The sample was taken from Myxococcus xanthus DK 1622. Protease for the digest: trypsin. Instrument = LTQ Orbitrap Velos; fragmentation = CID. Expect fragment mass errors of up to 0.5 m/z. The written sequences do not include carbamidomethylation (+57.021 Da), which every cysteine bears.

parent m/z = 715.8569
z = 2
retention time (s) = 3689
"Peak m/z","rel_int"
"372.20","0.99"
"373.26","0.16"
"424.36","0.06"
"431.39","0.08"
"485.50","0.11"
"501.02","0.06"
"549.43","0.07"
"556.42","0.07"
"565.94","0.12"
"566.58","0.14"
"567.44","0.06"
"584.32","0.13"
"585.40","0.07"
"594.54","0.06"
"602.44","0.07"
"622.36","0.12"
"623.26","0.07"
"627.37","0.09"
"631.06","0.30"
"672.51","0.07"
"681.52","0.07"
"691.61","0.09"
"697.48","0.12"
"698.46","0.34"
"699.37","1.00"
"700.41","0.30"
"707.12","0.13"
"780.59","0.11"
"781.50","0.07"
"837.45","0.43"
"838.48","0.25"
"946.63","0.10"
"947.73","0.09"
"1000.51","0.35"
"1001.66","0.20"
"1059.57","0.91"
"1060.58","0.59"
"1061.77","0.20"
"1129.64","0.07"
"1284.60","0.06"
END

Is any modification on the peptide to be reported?
No, there is none to report.

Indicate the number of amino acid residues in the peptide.
14 amino acid residues.

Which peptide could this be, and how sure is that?
GIMEYGASHIPGAK [secure]

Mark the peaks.
372.20 y4; 373.26 y4 M+1; 431.39 b4; 485.50 y5; 501.02 y10^2; 556.42 y11-H2O^2; 622.36 y6; 631.06 y12^2; 707.12 p-H2O^2; 780.59 y8; 781.50 y8 M+1; 837.45 y9; 838.48 y9 M+1; 1000.51 y10; 1001.66 y10 M+1; 1059.57 b10; 1060.58 b10 M+1; 1129.64 y11; 1284.60 b13

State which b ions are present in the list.
b4, b10 and b13.

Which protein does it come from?
Hydrolase, alpha/beta fold family (MXAN_0220, Q1DFS1), residues 299 to 312.

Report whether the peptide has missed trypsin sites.
It has none.

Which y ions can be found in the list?
y4, y5, y6, y8, y9, y10, y11 and y12.